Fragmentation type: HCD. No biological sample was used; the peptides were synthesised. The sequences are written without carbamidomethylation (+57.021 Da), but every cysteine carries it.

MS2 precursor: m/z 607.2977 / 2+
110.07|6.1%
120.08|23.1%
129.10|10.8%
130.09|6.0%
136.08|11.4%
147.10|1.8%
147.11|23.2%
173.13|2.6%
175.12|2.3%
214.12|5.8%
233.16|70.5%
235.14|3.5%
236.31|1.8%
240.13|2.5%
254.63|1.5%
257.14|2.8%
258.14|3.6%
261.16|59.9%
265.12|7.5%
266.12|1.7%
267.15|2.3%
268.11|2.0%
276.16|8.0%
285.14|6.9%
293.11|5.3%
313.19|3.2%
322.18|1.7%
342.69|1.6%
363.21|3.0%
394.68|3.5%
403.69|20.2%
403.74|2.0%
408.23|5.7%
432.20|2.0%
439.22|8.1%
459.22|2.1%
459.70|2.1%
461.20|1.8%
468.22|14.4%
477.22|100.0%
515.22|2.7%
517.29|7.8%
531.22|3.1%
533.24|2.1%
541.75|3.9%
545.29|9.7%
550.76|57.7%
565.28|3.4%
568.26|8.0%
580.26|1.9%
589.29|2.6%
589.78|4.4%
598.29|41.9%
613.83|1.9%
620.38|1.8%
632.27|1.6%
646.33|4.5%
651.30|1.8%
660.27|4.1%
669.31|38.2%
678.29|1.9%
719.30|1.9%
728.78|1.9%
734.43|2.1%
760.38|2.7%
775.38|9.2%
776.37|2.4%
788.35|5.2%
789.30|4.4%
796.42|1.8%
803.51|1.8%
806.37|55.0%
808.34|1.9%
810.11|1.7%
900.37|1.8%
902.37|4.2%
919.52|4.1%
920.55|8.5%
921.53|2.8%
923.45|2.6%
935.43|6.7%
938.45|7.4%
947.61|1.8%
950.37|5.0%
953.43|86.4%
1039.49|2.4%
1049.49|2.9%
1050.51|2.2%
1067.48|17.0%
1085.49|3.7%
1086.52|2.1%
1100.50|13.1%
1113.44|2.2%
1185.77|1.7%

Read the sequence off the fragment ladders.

With a charge of 2+, the precursor at m/z 607.2977 amounts to 1212.581 Da as a neutral molecule.

In the y series, reading runs from the C-terminus and begins at water plus a proton (19.018):
y1 147.11: +128.09 = K
y2 276.16: +129.05 = E
y3 439.22: +163.06 = Y
y4 568.26: +129.04 = E
y5 669.31: +101.05 = T
y6 806.37: +137.06 = H
y7 953.43: +147.06 = F
y8 1100.50: +147.07 = F
Remainder from the last y ion to MH+: 113.09 = L/I

b ladder, starting at 1.007 for a proton, read from the N-terminus:
b2 261.16: +260.15 = a gap, perhaps F + L/I
b3 408.23: +147.07 = F
b4 545.29: +137.06 = H
b5 646.33: +101.04 = T
b7 938.45: +292.12 = a gap, perhaps E + Y
b8 1067.48: +129.03 = E
Subtract the last b ion from the whole peptide (MH+, less water): 128.10 = K

Record: peptide LFFHTEYEK, matched; mass 1212.582 Da, calculated. Note that the steps do not separate L from I.

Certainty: 99%
Explained peaks: y1 +K 147.11; y2 +E 276.16; y3 +Y 439.22; y4 +E 568.26; y5 +T 669.31; y6 +H 806.37; y6 2+ 403.69; y7 +F 953.43; y7 2+ 477.22; y8 +F 1100.50; y8 2+ 550.76; b2 +LF 261.16; b3 +F 408.23; b4 +H 545.29; b5 +T 646.33; b7 +EY 938.45; b8 +E 1067.48; y1-H2O 129.10; y1-NH3 130.09; y2-H2O 258.14; y5-H2O 651.30; y6-H2O 788.35; y6-H2O 2+ 394.68; y7-H2O 935.43; y7-H2O 2+ 468.22; y8-H2O 2+ 541.75; a2 233.16; a4 517.29; a8 1039.49; precursor-H2O 2+ 598.29; internal FH-CO 257.14; internal EY-CO 265.12; internal FH 285.14; internal EY 293.11; internal FFH 432.20; internal FHTE 515.22; internal HTEY 531.22; immonium H 110.07; immonium F 120.08; immonium Y 136.08